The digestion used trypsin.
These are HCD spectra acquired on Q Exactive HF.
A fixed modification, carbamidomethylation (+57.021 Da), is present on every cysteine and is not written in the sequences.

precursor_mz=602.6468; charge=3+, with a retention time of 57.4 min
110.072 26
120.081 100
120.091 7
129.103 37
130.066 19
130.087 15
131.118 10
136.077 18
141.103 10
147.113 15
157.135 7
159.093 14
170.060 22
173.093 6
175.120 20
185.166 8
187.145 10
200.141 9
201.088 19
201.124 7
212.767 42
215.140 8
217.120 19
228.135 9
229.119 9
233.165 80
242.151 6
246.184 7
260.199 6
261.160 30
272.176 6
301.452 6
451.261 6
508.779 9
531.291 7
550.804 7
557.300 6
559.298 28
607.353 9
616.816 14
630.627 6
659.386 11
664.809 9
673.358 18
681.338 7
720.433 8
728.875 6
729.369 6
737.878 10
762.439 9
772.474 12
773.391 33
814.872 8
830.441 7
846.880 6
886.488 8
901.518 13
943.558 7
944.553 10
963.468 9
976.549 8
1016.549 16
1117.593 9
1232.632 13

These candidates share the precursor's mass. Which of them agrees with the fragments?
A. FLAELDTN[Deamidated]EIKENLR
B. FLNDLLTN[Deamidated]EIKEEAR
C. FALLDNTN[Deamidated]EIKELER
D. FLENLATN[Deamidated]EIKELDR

Option A: FLAELDTN[Deamidated]EIKENLR. The matched b and y ions number 16 for A, 3 for B, 3 for C and 3 for D.

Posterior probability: 99%
Peaks accounted for:
mz,ion
120.081,immonium F
173.093,internal AE-CO
175.120,y1
200.141,internal NL-CO
201.088,internal AE
201.124,internal LD-CO
228.135,internal NL
229.119,internal LD
233.165,a2
261.160,b2
451.261,y7++
508.779,y8++
531.291,y4
559.298,y9++
616.816,y10++
659.386,y5
673.358,y11++
728.875,y12-H2O++
729.369,y12-NH3++
737.878,y12++
772.474,y6
773.391,y13++
901.518,y7
1016.549,y8
1117.593,y9
1232.632,y10